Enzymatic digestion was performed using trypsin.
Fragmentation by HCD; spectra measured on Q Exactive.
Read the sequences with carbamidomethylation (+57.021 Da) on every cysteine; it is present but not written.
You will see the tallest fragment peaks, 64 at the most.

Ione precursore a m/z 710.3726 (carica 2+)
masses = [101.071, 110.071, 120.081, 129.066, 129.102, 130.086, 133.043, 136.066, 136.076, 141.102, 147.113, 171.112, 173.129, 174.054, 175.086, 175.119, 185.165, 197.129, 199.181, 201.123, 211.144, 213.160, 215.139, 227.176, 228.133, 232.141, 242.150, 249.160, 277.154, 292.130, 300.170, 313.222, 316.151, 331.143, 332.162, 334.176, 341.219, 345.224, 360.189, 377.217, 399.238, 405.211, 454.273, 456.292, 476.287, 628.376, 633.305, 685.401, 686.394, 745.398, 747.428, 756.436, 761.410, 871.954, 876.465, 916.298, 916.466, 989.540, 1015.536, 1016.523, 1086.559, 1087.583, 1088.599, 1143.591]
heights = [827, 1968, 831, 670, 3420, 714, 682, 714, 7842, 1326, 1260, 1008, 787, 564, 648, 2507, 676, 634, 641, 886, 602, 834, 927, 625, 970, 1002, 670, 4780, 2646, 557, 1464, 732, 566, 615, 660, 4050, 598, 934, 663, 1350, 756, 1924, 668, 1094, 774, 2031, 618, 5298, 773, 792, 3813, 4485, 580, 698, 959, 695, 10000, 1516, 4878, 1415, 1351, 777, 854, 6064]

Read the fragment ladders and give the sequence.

Precursor (2+) at m/z 710.3726: neutral mass 1418.731 Da.

From the C-terminus, the y series, with water plus one proton (19.018) as its origin:
y1 175.119: +156.101 = R
y2 232.141: +57.022 = G
y3 345.224: +113.083 = L/I
y 628.376: +283.152 = possibly P + W
y 685.401: +57.025 = G
y 756.436: +71.035 = A
y 916.466: +160.030 = C(+57.02)
y 1015.536: +99.070 = V
y 1143.591: +128.055 = possibly Q, or A + G
MH+ - last y ion: 276.15 = possibly L/I + Y

b ladder from the N-terminus, baseline proton = 1.007:
b2 277.154: +276.147 = possibly L/I + Y
b3 334.176: +57.022 = G
b4 405.211: +71.035 = A

The steps fix (276.147 Da)GAVCAG(283.152 Da)LGR, where a mass stands for residues that they leave open. Any L could be I.

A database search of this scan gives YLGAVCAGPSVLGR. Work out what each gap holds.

- YL: calculated 276.147, observed 276.147
- PSV: calculated 283.153, observed 283.152
Calculated mass 1418.734 Da; observed 1418.731 Da.

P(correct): 99%
Ion assignments:
- internal GA-28, 101.071
- internal GA, 129.066
- immonium C(cam), 133.043
- immonium Y, 136.076
- internal LG, 171.112
- y1, 175.119
- internal VL-28, 185.165
- internal VL, 213.160
- internal GAV, 228.133
- y2, 232.141
- internal LGA, 242.150
- a2, 249.160
- b2, 277.154
- internal AVC, 331.143
- b3, 334.176
- internal LGAV, 341.219
- y3, 345.224
- a4, 377.217
- b4, 405.211
- y6, 628.376
- y7, 685.401
- y8, 756.436
- y9, 916.466
- y10, 1015.536
- y12, 1143.591